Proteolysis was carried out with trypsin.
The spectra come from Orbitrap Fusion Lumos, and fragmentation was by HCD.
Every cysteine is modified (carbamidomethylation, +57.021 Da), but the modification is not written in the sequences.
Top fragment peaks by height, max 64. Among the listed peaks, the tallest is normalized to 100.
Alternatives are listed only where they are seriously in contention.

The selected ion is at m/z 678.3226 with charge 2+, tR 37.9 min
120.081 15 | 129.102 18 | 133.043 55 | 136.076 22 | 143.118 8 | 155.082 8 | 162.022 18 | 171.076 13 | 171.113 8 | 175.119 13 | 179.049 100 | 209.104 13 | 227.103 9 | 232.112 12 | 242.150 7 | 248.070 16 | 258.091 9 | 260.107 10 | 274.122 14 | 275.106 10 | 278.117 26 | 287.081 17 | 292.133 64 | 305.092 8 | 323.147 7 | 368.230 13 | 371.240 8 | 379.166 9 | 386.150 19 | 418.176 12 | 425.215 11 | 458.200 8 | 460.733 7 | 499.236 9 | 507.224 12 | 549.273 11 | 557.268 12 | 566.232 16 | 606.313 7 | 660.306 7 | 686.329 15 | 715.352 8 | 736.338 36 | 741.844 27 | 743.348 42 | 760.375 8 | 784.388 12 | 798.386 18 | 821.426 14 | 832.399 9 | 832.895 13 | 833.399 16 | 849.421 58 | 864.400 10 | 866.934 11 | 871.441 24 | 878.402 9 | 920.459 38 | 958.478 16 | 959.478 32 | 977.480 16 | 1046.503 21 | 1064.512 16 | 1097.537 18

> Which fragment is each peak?
imm C(cam) 133.043; b2 209.104; internal GLA 242.150; y2-H2O 274.122; internal GSC-H2O 287.081; y2 292.133; internal GSC 305.092; b3 323.147; y3 379.166; y4-H2O 418.176; b8(2+) 425.215; b9(2+) 460.733; y5 507.224; b5 566.232; b7 736.338; a8 821.426; b8-NH3 832.399; b8 849.421; b9 920.459; b10-H2O 959.478; b10 977.480; b11-H2O 1046.503; b11 1064.512

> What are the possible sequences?
1) AHNQDLGLAGSCL (confident, 99%)

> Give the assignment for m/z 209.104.
m/z 209.104 is labelled b2, which refers to the first 2 residues (AH), charge 1+.